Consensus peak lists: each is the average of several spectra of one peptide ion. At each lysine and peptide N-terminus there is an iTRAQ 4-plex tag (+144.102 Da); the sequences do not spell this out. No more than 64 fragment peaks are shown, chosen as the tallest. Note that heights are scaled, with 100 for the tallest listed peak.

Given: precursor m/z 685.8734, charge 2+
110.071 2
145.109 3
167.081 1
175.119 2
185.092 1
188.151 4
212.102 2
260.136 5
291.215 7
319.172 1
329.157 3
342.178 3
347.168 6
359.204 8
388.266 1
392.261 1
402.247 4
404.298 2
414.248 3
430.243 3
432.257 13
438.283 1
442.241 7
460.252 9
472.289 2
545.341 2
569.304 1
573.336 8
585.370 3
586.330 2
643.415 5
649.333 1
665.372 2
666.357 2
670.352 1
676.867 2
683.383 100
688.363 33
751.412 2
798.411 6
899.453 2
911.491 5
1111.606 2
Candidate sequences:
1. DSIIDPNIPSR	0.99
PTMs: only the fixed ones; Elemental formula: C56[13C]3H99N16[15N]O20; Bonds covered: 9 of 10
Interpreted peaks: 145.109: intact tag, 167.081: int. PS-H2O, 175.119: y1, 185.092: int. PS, 212.102: int. PN, 260.136: b1, 319.172: a2, 329.157: b2-H2O, 342.178: y3-NH3, 347.168: b2, 359.204: y3, 432.257: a3, 442.241: b3-H2O, 460.252: b3, 472.289: y4, 545.341: a4, 569.304: y5-NH3, 573.336: b4, 586.330: y5, 665.372: y6-H2O, 666.357: y6-NH3, 670.352: b5-H2O, 676.867: prec-H2O²⁺, 683.383: y6, 688.363: b5, 798.411: y7, 899.453: b7, 911.491: y8, 1111.606: y10

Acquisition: Taxon: Plasmodium falciparum. Precursors were fragmented using HCD.